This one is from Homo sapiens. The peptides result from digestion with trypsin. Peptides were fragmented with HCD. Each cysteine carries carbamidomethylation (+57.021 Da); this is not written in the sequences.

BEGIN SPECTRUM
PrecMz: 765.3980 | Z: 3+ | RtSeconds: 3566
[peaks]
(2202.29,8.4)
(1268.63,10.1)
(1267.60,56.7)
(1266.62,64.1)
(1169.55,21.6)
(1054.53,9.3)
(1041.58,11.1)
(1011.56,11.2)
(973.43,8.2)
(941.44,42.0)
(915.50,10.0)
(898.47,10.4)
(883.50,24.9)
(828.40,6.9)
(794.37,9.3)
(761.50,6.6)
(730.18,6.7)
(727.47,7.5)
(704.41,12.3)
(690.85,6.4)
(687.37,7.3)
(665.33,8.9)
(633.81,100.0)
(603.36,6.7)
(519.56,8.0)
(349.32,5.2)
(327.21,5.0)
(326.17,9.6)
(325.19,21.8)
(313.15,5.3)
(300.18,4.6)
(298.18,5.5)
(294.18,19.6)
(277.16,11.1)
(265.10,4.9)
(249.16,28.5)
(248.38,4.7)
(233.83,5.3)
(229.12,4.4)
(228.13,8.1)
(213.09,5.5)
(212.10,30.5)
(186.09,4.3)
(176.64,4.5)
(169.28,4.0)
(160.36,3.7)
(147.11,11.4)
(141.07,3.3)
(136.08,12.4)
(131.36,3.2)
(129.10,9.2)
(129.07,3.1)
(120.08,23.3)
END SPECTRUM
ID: YILNVTPNLPN(deam)LFENAGEFK, 0.99
Mods: deamidation on N11; Chemical formula: C107H160N24O32; Monoisotopic mass: 2293.1630 Da; Mass error: +4.0 ppm; Matched intensity: 72%; Bonds covered: 12 of 19; Protein match: Dual specificity protein phosphatase 6 (DUSP6, Q16828); Species: Homo sapiens; Precursor neutral mass: 2293.172 Da
Annotation:
120.08  Imm-F
129.07  AG internal
129.10  y_1-H2O
136.08  Imm-Y
147.11  y_1
186.09  NA internal
212.10  PN internal
213.09  PN(deam) internal
228.13  LN internal
249.16  a_2
277.16  b_2
294.18  y_2
298.18  VTP internal
313.15  TPN internal
325.19  PNL internal
326.17  LPN(deam) internal
327.21  LNV internal
603.36  b_5
633.81  y_11²⁺
665.33  y_6
687.37  b_6-NH3
704.41  b_6
794.37  y_7
898.47  b_8-NH3
915.50  b_8
941.44  y_8
1011.56  b_9-NH3
1054.53  y_9
1169.55  y_10
1266.62  y_11